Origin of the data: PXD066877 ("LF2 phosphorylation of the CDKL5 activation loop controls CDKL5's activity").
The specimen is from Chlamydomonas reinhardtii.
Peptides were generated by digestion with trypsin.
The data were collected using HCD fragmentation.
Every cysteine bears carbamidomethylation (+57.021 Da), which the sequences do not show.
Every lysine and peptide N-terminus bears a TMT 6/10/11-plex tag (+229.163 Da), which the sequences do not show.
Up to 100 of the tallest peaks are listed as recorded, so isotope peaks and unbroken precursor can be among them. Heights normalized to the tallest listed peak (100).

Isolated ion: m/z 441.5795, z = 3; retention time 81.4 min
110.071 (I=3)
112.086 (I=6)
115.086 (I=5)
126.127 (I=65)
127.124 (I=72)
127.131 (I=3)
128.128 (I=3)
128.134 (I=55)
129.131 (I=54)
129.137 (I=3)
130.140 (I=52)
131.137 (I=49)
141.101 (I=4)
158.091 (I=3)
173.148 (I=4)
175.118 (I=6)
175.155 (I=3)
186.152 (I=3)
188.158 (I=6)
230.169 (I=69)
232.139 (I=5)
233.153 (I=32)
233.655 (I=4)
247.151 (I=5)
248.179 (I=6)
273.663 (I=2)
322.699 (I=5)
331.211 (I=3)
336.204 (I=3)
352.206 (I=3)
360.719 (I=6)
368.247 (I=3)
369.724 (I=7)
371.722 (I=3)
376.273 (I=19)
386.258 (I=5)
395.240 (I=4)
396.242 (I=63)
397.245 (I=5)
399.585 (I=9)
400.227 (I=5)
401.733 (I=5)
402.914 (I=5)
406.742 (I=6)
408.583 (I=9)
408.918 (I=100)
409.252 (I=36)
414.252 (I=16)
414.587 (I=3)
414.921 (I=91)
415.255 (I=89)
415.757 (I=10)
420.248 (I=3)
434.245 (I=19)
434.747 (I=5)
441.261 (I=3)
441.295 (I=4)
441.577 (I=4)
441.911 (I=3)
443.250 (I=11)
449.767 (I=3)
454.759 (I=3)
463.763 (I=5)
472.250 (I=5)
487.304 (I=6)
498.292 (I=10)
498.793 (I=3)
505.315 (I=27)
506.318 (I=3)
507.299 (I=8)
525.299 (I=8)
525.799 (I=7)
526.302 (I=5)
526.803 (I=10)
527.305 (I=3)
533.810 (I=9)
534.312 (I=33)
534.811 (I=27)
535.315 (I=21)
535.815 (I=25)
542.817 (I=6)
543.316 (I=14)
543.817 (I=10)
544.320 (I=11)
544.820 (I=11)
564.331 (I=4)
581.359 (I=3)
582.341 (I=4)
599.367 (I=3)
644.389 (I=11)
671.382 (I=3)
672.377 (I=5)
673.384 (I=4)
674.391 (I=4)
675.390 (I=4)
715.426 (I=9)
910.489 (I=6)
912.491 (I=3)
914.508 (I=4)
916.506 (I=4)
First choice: PS(+79.97)PAREK (0.99)
Molecular formula: C49[13C]8H98N13[15N]2O18P; Calculated monoisotopic mass: 1321.7161 Da; Mass error: +0.4 ppm; Cleavages seen: 3 of 6; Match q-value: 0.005; Taxon: Chlamydomonas reinhardtii; Observed mass: 1321.717 Da
Marked peaks: 408.918 [p-H3PO4+++], 127.124 [reporter], 230.169 [whole tag], 126.127 [reporter], 396.242 [b2-H3PO4+], 128.134 [reporter], 129.131 [reporter], 130.140 [reporter], 131.137 [reporter], 409.252 [p-H3PO4+++ 13C], 505.315 [y2+], 376.273 [y1+], 644.389 [y3-NH3+], 715.426 [y4-NH3+], 487.304 [y2-H2O+], 112.086 [immonium R-NH3], 406.742 [y5-NH3++], 360.719 [b5-H3PO4++], 397.245 [b2-H3PO4+ 13C], 322.699 [y3-NH3++], 564.331 [b4-H3PO4+], 441.577 [p+++], 331.211 [y3++], 506.318 [y2+ 13C], 129.137 [reporter], 441.911 [p+++ 13C], 449.767 [y6-H3PO4++], 127.131 [reporter], 128.128 [reporter]